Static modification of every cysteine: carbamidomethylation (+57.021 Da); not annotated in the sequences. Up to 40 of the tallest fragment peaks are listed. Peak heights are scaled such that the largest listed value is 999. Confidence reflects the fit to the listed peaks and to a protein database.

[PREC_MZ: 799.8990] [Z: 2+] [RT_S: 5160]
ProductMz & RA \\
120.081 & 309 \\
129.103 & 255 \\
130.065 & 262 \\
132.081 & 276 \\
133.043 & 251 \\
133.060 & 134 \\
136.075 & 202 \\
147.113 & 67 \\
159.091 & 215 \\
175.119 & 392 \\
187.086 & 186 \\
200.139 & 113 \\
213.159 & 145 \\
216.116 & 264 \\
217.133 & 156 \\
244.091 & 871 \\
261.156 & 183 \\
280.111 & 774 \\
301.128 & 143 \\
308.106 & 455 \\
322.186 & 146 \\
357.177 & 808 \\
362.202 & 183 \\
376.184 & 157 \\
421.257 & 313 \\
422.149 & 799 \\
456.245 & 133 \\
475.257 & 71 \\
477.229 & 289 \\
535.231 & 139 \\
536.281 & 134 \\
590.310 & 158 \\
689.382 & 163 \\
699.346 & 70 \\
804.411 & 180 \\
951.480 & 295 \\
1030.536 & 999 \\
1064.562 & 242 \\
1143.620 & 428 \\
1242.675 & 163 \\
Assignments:
120.081: immonium F
129.103: y1-H2O
133.043: a1
147.113: y1
261.156: y2
280.111: a2
308.106: b2
362.202: y3
376.184: internal LFD
422.149: b3
475.257: internal LFDV
477.229: y4
535.231: b4
590.310: y5
689.382: y6
804.411: y7
951.480: y8
1064.562: y9
Possible peptides:
1. CFNILFDVIDTNK (99%)
Molecular formula: C72H111N17O22S; Calculated mass: 1597.7810 Da; Error: +1.5 ppm; Share of listed intensity explained: 43%; Cleavages seen: 11 of 12; Source protein: EF-hand domain-containing protein (DPMN_065613, A0A9D3YSH6); Protein's organism: Dreissena polymorpha; Order taken from the database: C1-F2
Likely also present: DQLVIPTIYFYAR, charge 2, m/z 799.93; its peaks: y1 175.119, b2 244.091, b3 357.177, b4 456.245, y8 1030.536, y9 1143.620

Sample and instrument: The biological source of the sample is Dreissena polymorpha. Enzyme used for proteolysis: trypsin. The spectra were recorded on Q Exactive HF.